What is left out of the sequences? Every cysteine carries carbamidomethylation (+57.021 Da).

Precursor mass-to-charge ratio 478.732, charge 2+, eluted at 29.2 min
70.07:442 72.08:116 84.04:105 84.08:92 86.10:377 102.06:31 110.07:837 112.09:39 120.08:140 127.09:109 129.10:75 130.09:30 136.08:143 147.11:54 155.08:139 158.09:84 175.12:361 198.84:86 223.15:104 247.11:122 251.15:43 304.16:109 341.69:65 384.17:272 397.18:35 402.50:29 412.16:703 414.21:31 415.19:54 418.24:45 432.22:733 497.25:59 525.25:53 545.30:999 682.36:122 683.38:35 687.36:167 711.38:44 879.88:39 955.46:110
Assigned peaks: 84.04 is a1 | 86.10 is imm(L/I) | 102.06 is imm(E) | 110.07 is imm(H) | 112.09 is imm(R-NH3) | 136.08 is imm(Y) | 158.09 is y1-NH3 | 175.12 is y1 | 223.15 is int HI-CO | 247.11 is a2 | 251.15 is int HI | 304.16 is y2 | 341.69 is y5++ | 384.17 is a3 | 412.16 is b3 | 414.21 is y3-H2O | 415.19 is y3-NH3 | 432.22 is y3 | 497.25 is a4 | 525.25 is b4 | 545.30 is y4 | 682.36 is y5
Shortlist:
#1 [-17.0265]-QYHIQER (0.99)
Modified residues: cyclisation to pyroglutamate on the N-terminus
Intensity explained: 75%
Species: Schistosoma mansoni
Observed mass: 955.449 Da
Order not shown by the fragments: Q1-Y2

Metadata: Species of origin: Schistosoma mansoni. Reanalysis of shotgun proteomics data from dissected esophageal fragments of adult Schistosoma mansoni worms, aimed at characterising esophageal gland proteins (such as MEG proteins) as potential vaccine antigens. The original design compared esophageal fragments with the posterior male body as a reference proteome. Experimental condition: material: esophageal fragment of adult worm; time: adult, 45 days after mouse infection. The sample was digested using trypsin. Acquired on Q Exactive HF.